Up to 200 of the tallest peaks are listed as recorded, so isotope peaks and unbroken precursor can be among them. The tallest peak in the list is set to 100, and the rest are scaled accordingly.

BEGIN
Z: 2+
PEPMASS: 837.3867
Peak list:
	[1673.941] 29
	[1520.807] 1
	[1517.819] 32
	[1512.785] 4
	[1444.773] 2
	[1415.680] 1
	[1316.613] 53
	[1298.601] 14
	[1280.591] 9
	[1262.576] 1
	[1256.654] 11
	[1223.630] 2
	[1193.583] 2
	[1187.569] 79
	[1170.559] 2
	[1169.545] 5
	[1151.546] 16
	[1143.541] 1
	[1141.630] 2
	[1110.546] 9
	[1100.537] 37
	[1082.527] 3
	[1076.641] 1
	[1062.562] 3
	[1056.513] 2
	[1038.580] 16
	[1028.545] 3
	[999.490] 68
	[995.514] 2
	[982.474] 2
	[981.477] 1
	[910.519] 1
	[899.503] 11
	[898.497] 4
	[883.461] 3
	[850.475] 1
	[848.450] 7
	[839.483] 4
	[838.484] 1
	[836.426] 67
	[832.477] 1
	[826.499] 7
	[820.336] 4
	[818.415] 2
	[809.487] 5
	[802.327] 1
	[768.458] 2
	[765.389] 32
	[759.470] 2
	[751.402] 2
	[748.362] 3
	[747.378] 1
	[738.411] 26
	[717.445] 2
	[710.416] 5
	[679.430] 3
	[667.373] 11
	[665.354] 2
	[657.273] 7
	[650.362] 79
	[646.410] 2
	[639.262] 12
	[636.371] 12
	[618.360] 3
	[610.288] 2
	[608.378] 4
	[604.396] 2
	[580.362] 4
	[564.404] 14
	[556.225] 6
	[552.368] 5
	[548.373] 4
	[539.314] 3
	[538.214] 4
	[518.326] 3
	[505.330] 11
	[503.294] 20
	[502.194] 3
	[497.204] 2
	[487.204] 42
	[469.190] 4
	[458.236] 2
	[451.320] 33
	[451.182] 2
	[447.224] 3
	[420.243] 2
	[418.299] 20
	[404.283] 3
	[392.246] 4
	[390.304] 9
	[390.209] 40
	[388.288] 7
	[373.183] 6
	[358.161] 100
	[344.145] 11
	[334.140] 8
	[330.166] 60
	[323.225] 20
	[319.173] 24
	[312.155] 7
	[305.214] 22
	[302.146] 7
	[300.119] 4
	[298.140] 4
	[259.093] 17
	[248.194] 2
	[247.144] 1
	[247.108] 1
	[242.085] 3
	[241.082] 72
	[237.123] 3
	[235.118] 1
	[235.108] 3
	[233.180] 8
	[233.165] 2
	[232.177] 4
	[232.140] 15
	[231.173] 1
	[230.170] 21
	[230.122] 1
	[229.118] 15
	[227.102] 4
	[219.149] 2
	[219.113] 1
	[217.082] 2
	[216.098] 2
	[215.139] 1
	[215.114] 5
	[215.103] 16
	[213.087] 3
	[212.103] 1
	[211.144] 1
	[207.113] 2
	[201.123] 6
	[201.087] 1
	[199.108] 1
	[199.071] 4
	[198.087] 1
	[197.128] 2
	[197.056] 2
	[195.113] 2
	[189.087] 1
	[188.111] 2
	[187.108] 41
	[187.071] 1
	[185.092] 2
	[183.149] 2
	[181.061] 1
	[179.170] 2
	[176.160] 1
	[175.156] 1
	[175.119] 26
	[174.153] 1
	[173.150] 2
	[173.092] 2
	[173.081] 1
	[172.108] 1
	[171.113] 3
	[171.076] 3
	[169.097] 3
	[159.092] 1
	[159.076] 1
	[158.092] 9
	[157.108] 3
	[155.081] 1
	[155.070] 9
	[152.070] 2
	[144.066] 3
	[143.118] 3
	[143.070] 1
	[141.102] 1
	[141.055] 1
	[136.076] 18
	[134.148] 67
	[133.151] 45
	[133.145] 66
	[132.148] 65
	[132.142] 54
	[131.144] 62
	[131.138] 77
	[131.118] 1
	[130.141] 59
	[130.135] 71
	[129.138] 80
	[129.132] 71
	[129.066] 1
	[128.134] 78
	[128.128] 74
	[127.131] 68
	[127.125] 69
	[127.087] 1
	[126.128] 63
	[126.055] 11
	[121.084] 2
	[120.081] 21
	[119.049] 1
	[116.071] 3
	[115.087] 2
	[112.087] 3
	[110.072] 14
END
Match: (ac)-TDVESTYADFIASGR (0.99)
Elemental formula: C72H108N18O28
Monoisotopic mass: 1672.7580 Da
Share of listed intensity explained: 75%
From protein: cAMP-dependent protein kinase inhibitor (PKIA, A0A9F5MXF2)
Location: 2-16
Fragment matches: 112.087 imm R-NH3 | 116.071 a1+ | 120.081 imm F | 121.084 imm F iso1 | 126.128 reporter | 127.125 reporter | 127.131 reporter | 128.128 reporter | 128.134 reporter | 129.132 reporter | 129.138 reporter | 130.135 reporter | 130.141 reporter | 131.138 reporter | 131.144 reporter | 132.142 reporter | 132.148 reporter | 133.145 reporter | 133.151 reporter | 134.148 reporter | 136.076 imm Y | 144.066 b1+ | 157.108 y1-H2O+ | 158.092 y1-NH3+ | 159.076 AS internal | 171.076 ST-H2O internal | 175.119 y1+ | 187.071 AD internal | 187.108 DV-CO internal | 188.111 DV-CO internal iso1 | 189.087 ST internal | 198.087 ASG-H2O internal | 199.071 ES-H2O internal | 201.123 VE-CO internal | 207.113 YA-CO internal | 215.103 DV internal | 215.114 y2-NH3+ | 216.098 ASG internal | 217.082 ES internal | 229.118 VE internal | 230.122 VE internal iso1 | 232.140 y2+ | 235.108 YA internal | 241.082 b2-H2O+ | 242.085 b2-H2O+ iso1 | 259.093 b2+ | 302.146 y3-NH3+ | 319.173 y3+ | 330.166 a3+ | 334.140 ADF internal | 344.145 DVE internal | 358.161 b3+ | 373.183 y4-NH3+ | 390.209 y4+ | 447.224 ADFI internal | 451.182 TYAD internal | 469.190 b4-H2O+ | 487.204 b4+ | 497.204 YADF internal | 503.294 y5+ | 556.225 b5-H2O+ | 650.362 y6+ | 657.273 b6-H2O+ | 747.378 y7-H2O+ | 748.362 y7-NH3+ | 765.389 y7+ | 818.415 y8-H2O+ | 820.336 b7-H2O+ | 981.477 y9-H2O+ | 982.474 y9-H2O+ iso1 | 999.490 y9+ | 1082.527 y10-H2O+ | 1100.537 y10+ | 1187.569 y11+ | 1298.601 y12-H2O+ | 1316.613 y12+ | 1415.680 y13+

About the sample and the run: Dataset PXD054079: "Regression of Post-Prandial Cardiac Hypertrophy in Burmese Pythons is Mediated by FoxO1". The sample under study is from Python bivittatus. Conditions of this sample: material: heart ventricle tissue; mixed: pooled feeding timepoints (TMT multiplex). The sample was digested using trypsin. Acquired on Q Exactive HF-X. Fragment peaks have been charge-reduced to 1+ wherever their charge could be determined.